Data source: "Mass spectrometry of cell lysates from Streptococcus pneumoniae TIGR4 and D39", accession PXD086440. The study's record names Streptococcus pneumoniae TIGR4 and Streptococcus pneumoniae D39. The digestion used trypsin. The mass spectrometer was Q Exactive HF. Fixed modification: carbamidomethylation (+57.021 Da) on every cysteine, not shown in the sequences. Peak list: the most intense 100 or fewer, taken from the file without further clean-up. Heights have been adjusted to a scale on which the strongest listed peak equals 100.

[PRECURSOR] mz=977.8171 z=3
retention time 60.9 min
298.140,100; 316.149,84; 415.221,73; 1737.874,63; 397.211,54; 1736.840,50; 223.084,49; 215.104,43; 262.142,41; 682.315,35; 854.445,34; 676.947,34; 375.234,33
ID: VDTVVISTQHDPEATNEQIHQDVIDK
Probability correct: 0.60
Also possible: something else (prob. 0.40)
Peak annotations:
215.104 b2
262.142 y2
298.140 b3-H2O
316.149 b3
397.211 b4-H2O
415.221 b4
854.445 y7
1736.840 y15